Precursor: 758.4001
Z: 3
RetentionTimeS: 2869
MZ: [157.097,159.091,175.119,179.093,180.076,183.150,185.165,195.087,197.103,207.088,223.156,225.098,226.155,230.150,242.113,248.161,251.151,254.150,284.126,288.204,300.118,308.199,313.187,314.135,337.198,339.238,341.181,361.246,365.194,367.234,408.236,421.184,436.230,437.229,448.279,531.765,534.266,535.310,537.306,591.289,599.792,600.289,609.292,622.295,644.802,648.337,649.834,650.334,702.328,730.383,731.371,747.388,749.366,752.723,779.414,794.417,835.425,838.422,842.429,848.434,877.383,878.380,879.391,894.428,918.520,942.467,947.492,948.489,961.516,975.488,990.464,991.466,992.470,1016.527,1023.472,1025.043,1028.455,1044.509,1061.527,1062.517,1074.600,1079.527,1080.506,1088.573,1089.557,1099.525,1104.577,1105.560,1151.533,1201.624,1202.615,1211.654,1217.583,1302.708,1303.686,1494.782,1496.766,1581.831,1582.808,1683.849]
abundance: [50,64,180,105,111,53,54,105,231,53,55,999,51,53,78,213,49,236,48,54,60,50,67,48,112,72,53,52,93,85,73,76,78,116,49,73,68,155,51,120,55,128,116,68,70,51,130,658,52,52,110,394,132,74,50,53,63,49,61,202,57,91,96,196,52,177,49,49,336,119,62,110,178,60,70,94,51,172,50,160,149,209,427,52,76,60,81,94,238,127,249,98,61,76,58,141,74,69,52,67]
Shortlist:
1. HSPGVITSPGEHILTPDSSLTK | 99%
PTMs: none
Theoretical neutral mass: 2272.1699 Da
Mass error: +3.8 ppm
From protein: LOW QUALITY PROTEIN: microtubule-associated protein 1A (MAP1A, A0A6J2BBF2)
Precursor neutral mass: 2272.178 Da
Order not fixed by the main ion series: H1-S2, P3-T7, P9-E11, T21-K22
Identified fragments:
225.098	b2
650.334	y6
747.388	y7
961.516	y9
254.150	internal PGV
197.103	a2
248.161	y2
848.434	y8
1044.509	b11-H2O
1062.517	b11
535.310	y5
1074.600	y10
1494.782	y14
600.289	b12^2
591.289	b12-H2O^2
1211.654	y11
1025.043	y20^2
365.194	y7-H2O^2
367.234	internal PGVI
242.113	internal SPG
421.184	internal PGEH
752.723	p-NH3^3
531.765	b11^2
1581.831	y15
534.266	internal PGEHI
300.118	internal PDS
1016.527	y20-NH3^2
223.156	internal HI-CO
207.088	b2-H2O
230.150	y2-H2O
341.181	internal SPGV
361.246	y3
157.097	internal GV
779.414	b8
448.279	y4
251.151	internal HI
284.126	internal PGE
314.135	internal TPD

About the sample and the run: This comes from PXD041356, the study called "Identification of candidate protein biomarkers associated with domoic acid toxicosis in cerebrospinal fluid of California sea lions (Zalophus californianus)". The material is from Zalophus californianus. Sample conditions: material: cerebrospinal fluid; setting: stranded animals in rehabilitation, collected post-mortem. Cleavage enzyme: trypsin. The experiment used Orbitrap Fusion Lumos as its mass spectrometer.